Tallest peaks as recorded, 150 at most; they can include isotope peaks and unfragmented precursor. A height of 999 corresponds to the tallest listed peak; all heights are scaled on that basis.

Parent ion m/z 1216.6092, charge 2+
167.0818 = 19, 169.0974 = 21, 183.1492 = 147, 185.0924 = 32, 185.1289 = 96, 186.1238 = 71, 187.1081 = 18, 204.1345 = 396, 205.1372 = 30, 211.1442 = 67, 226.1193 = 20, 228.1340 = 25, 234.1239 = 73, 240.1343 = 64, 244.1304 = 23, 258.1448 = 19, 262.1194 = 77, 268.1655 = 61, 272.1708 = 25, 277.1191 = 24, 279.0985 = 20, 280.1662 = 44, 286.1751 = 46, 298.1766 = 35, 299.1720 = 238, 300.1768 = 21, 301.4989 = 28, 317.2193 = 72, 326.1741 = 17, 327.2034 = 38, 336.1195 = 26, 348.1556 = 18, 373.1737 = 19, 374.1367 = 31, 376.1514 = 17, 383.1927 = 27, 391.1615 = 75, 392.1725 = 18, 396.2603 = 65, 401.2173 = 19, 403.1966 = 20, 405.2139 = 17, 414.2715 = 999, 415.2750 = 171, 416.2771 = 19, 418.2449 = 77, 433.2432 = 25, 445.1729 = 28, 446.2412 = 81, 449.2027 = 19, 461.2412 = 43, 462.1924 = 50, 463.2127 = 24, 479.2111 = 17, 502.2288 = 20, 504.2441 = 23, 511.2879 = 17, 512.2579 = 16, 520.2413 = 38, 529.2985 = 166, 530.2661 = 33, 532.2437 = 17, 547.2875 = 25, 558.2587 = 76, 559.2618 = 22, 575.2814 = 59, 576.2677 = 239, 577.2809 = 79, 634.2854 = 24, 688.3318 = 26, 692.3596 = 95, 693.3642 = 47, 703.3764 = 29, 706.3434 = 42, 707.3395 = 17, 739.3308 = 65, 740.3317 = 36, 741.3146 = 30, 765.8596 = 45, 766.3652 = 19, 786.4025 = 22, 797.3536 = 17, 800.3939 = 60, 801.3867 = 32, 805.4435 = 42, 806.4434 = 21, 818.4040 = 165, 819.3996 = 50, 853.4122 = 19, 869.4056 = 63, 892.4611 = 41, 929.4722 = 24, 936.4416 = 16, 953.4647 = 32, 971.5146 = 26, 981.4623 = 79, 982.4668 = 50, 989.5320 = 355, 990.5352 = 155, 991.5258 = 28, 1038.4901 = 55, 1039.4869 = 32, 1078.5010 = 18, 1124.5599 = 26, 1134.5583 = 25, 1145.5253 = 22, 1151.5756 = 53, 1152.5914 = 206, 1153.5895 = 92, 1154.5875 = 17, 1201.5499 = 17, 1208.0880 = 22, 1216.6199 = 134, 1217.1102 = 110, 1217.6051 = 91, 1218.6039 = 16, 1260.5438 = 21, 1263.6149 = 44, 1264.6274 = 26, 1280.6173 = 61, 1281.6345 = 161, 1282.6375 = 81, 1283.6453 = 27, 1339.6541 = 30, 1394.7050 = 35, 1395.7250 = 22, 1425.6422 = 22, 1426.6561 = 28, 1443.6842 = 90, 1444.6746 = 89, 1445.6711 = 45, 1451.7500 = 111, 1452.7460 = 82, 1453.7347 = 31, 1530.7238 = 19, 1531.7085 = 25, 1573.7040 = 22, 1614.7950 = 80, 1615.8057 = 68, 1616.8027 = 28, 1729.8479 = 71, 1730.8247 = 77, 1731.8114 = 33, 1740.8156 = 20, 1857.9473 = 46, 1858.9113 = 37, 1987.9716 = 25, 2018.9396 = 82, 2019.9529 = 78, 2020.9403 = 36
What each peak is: 167.0818 is internal-PS-H2O | 183.1492 is internal-PI-CO | 185.0924 is internal-PS | 185.1289 is b2 | 186.1238 is y2-H2O | 187.1081 is y2-NH3 | 204.1345 is y2 | 205.1372 is y2 13C | 211.1442 is internal-PI | 228.1340 is internal-LN | 234.1239 is internal-NF-CO | 240.1343 is internal-EK-H2O | 244.1304 is internal-KD | 258.1448 is internal-EK | 262.1194 is internal-NF | 268.1655 is internal-PIG | 277.1191 is internal-FE | 279.0985 is internal-DY | 280.1662 is internal-PSL-H2O | 298.1766 is internal-PSL | 299.1720 is b3 | 300.1768 is b3 13C | 317.2193 is y3 | 326.1741 is internal-DPI | 336.1195 is internal-DYG | 348.1556 is internal-YPS | 373.1737 is internal-EKD | 376.1514 is internal-YDP | 383.1927 is internal-DPIG | 391.1615 is internal-NFE | 396.2603 is y4-H2O | 405.2139 is internal-FEK | 414.2715 is y4 | 415.2750 is y4 13C | 416.2771 is y4 13C2 | 418.2449 is a4 | 446.2412 is b4 | 449.2027 is internal-DYGI | 461.2412 is internal-YPSL | 479.2111 is internal-SLYD | 504.2441 is internal-LNFE | 511.2879 is y5-H2O | 520.2413 is internal-FEKD | 529.2985 is y5 | 547.2875 is a5 | 558.2587 is b5-NH3 | 559.2618 is b5-NH3 13C | 575.2814 is b5 | 576.2677 is internal-PSLYD | 692.3596 is y6 | 693.3642 is y6 13C | 703.3764 is b6 | 800.3939 is b7-H2O | 801.3867 is b7-NH3 | 805.4435 is y7 | 806.4434 is y7 13C | 818.4040 is b7 | 929.4722 is y16²⁺ | 971.5146 is y9-H2O | 981.4623 is b8 | 982.4668 is b8 13C | 989.5320 is y9 | 990.5352 is y9 13C | 1038.4901 is b9 | 1039.4869 is b9 13C | 1124.5599 is y19²⁺ | 1134.5583 is b10-NH3 | 1151.5756 is b10 | 1152.5914 is y10 | 1153.5895 is y10 13C | 1154.5875 is y10 13C2 | 1208.0880 is precursor-NH3²⁺ | 1263.6149 is y11-H2O | 1264.6274 is y11-H2O 13C | 1280.6173 is b11 | 1281.6345 is y11 | 1282.6375 is y11 13C | 1283.6453 is y11 13C2 | 1394.7050 is y12 | 1426.6561 is b12-NH3 | 1443.6842 is b12 | 1451.7500 is y13 | 1452.7460 is y13 13C | 1614.7950 is y14 | 1615.8057 is y14 13C | 1616.8027 is y14 13C2 | 1729.8479 is y15 | 1857.9473 is y16 | 2018.9396 is b17 | 2019.9529 is b17 13C | 2020.9403 is b17 13C2
Call: ALNFEKDYGIEYPSLYDPIGK
Confidence: likely, 70%
Other possibilities: AINFEKDYGIEYPSLYDPIGK [unlikely, 25%]
The I/L forms fit the peaks equally well.
Measured neutral mass: 2431.204 Da

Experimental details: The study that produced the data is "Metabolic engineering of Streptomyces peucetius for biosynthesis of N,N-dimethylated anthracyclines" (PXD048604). Source species: Streptomyces peucetius subsp. caesius. Enzymatic digestion was performed using trypsin. The peptide ions were fragmented by HCD; the mass spectrometer was Q Exactive HF.